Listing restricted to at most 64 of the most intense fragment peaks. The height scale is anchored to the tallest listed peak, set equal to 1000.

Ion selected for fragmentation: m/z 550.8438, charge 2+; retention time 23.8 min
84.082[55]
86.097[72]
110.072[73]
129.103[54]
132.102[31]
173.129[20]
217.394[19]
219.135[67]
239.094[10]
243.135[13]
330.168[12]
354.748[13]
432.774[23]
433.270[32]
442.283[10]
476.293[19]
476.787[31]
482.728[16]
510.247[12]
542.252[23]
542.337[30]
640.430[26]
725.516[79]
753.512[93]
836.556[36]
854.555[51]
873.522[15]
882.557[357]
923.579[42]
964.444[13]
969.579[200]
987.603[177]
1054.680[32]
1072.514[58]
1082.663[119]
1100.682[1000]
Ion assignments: 132.102 is y1 +I; 219.135 is y2 +S; 873.522 is y7; 640.430 is b5; 753.512 is b6 +I; 882.557 is b7 +E; 330.168 is y3-H2O; 432.774 is b7-H2O 2+; 433.270 is b7-NH3 2+; 476.293 is b8-H2O 2+; 476.787 is b8-NH3 2+; 725.516 is a6; 854.555 is a7; 542.337 is precursor-NH3 2+; 1100.682 is precursor; 84.082 is imm. K-NH3; 86.097 is imm. L/I
Interpretation: KVRKQIESI, 99%
Modified residues: none
Molecular formula: C48H89N15O14
Theoretical neutral mass: 1099.6713 Da
Precursor error: +1.5 ppm
Backbone bonds with an ion: 5 of 8
Residues the ladder does not order: K1-V2, R3-Q5

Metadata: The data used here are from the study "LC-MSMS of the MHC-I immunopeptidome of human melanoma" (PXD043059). Organism of origin: Homo sapiens. Recorded for this sample: extract: MHC class I immunoprecipitated peptides. Which protease was used? None; the peptides were measured undigested. The data come from orbitrap.